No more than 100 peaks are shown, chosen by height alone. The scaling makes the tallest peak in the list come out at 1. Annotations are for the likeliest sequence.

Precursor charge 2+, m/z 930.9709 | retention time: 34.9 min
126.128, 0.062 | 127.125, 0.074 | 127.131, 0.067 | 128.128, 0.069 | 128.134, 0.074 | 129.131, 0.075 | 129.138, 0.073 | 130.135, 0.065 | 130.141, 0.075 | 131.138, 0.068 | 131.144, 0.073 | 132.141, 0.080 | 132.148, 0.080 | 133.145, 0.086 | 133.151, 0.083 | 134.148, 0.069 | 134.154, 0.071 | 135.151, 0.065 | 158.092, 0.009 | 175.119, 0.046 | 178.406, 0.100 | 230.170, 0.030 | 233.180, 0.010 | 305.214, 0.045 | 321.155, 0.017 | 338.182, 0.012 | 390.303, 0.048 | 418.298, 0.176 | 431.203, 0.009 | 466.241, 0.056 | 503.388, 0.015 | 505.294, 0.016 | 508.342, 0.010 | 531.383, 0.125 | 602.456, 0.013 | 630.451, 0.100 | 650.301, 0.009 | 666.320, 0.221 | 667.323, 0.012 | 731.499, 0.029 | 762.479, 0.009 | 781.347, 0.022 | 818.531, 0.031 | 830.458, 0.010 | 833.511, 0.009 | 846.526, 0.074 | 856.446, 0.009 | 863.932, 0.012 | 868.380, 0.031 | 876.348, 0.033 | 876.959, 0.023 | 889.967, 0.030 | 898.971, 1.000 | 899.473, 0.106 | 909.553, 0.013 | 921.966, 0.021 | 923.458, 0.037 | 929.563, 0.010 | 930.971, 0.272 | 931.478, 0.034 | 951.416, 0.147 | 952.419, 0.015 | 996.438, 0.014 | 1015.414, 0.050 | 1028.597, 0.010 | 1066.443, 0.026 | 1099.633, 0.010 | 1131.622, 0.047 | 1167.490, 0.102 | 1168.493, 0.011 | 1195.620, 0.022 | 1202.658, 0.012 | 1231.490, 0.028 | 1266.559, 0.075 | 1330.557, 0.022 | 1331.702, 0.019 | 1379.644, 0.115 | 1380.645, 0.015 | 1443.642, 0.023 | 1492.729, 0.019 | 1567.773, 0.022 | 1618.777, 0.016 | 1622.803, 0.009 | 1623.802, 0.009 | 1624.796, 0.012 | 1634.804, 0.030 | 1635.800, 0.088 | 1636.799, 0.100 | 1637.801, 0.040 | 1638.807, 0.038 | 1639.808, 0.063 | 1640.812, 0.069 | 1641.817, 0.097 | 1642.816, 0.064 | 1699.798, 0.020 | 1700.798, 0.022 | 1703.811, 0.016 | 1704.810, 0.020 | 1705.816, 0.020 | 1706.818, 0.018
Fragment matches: 126.128: reporter ion, 127.125: reporter ion, 127.131: reporter ion, 128.128: reporter ion, 128.134: reporter ion, 129.131: reporter ion, 129.138: reporter ion, 130.135: reporter ion, 130.141: reporter ion, 131.138: reporter ion, 131.144: reporter ion, 132.141: reporter ion, 132.148: reporter ion, 133.145: reporter ion, 133.151: reporter ion, 134.148: reporter ion, 134.154: reporter ion, 135.151: reporter ion, 158.092: y1-NH3+, 175.119: y1+, 305.214: intact tag, 321.155: y2-NH3+, 338.182: y2+, 390.303: a1+, 418.298: b1+, 466.241: y3+, 503.388: a2+, 531.383: b2+, 602.456: a3+, 630.451: b3+, 666.320: y5+, 667.323: y5+ 13C, 731.499: b4+, 781.347: y6+, 818.531: a5+, 846.526: b5+, 868.380: y7+, 898.971: parent-CH4SO++, 899.473: parent-CH4SO++ 13C, 921.966: parent-H2O++, 929.563: b6-CH4SO+, 930.971: parent++, 931.478: parent++ 13C, 951.416: y8-CH4SO+, 952.419: y8-CH4SO+ 13C, 1015.414: y8+, 1066.443: y9-CH4SO+, 1131.622: b8-CH4SO+, 1167.490: y10-CH4SO+, 1168.493: y10-CH4SO+ 13C, 1195.620: b8+, 1202.658: b9-CH4SO+, 1231.490: y10+, 1266.559: y11-CH4SO+, 1330.557: y11+, 1331.702: b10-CH4SO+, 1379.644: y12-CH4SO+, 1380.645: y12-CH4SO+ 13C, 1443.642: y12+
Suggested sequence: [TMTpro]-LLVTDM[Oxidation]SDAEQYR [secure]
PTMs: a TMTpro tag on the N-terminus and oxidation on M6
Molecular formula: C73[13C]7H130N18[15N]2O28S
Calculated mass: 1859.9260 Da
Error: +0.7 ppm
Intensity explained: 79%
Source protein: Histone acetyltransferase type B catalytic subunit (HAT1, O14929)
Location: 337-349
Organism: Homo sapiens
Order taken from the database: A9-E10

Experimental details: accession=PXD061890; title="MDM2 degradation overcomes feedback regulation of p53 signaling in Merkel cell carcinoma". Sample source (organism): Homo sapiens. Enzymatic digestion was performed using trypsin. How were the spectra acquired? On Orbitrap Fusion Lumos, using HCD.